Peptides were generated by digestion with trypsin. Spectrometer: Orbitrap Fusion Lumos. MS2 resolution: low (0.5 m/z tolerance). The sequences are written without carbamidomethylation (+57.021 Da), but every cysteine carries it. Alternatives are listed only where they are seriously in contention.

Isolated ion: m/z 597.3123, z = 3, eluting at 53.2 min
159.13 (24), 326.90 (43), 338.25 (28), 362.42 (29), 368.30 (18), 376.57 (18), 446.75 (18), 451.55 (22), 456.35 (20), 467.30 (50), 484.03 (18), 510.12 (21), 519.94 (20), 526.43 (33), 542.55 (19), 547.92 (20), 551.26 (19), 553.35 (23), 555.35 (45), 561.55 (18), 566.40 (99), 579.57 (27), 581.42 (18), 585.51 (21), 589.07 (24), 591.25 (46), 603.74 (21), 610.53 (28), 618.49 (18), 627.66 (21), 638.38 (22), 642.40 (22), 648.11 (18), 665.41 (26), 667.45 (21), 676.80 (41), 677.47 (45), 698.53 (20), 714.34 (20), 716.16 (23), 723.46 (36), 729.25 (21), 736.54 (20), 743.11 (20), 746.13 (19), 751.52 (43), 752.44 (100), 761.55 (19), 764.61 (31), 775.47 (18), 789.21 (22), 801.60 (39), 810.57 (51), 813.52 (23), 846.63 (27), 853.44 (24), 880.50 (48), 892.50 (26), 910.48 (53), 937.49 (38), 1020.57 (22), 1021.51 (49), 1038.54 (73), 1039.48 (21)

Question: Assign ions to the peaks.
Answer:
338.25  y2
467.30  y3
566.40  y4
752.44  y5
853.44  y6
910.48  y7
618.49  y10(2+)
746.13  y12(2+)
810.57  y13(2+)
456.35  b4
555.35  b5
326.90  b6(2+)
751.52  b7
376.57  b7(2+)
880.50  b8
937.49  b9
1038.54  b10
519.94  b10(2+)
892.50  y7-H2O
1020.57  b10-H2O
159.13  imm W

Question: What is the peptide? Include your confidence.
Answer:
  GIERVPVEGTWVEYR | 99%

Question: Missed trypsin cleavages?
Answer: It contains 1, located after R4.

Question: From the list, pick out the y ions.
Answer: y2, y3, y4, y5, y6, y7, y10, y12 and y13.

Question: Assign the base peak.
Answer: The ion y5 accounts for m/z 752.44: the last 5 residues (WVEYR), charge 1+.

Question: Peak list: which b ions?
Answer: b4, b5, b6, b7, b8, b9 and b10.